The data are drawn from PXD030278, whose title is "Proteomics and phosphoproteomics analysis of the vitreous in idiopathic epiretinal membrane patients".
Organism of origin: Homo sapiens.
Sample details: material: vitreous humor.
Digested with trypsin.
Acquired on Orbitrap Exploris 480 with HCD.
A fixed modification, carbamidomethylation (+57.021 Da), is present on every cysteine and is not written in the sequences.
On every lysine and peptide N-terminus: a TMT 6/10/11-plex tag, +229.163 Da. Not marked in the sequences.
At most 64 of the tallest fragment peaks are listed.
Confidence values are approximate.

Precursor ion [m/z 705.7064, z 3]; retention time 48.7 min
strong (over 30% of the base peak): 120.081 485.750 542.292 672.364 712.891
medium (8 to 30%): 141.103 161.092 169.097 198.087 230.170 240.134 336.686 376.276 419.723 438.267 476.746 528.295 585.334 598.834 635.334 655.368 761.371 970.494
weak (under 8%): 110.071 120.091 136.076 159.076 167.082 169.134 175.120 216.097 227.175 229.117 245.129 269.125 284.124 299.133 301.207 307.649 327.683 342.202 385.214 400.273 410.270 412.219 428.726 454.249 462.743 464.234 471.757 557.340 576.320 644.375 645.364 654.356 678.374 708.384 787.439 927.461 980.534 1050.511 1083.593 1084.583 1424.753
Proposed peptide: AHFSPSNIILDFPAAGSAA (confidence 99%)
PTMs: only the fixed ones
Calculated monoisotopic mass: 2114.0999 Da
Precursor error: -1.2 ppm
Backbone bonds with an ion: 12 of 18
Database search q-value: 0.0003
Protein: Sulfhydryl oxidase 1 (QSOX1, O00391)
Measured neutral mass: 2114.097 Da
Cleavage: one end was not made by the enzyme
Order not shown by the fragments: F12-S17
Ions assigned: 110.071 -> Imm-H; 120.081 -> Imm-F; 141.103 -> internal-PA-CO; 159.076 -> internal-SA; 161.092 -> y2; 169.097 -> internal-PA; 198.087 -> internal-AGS-H2O; 216.097 -> internal-AGS; 227.175 -> internal-II; 229.117 -> internal-LD; 230.170 -> tag ion; 240.134 -> internal-PAA; 245.129 -> internal-FP; 299.133 -> internal-PSN; 301.207 -> b1; 327.683 -> b4-H2O++; 336.686 -> b4++; 342.202 -> internal-ILD; 385.214 -> b5++; 410.270 -> a2; 412.219 -> internal-PSNI; 419.723 -> b6-H2O++; 428.726 -> b6++; 438.267 -> b2; 476.746 -> b7-H2O++; 485.750 -> b7++; 542.292 -> b8++; 557.340 -> a3; 585.334 -> b3; 598.834 -> b9++; 644.375 -> a4; 654.356 -> b4-H2O; 655.368 -> b10++; 672.364 -> b4; 712.891 -> b11++; 970.494 -> b7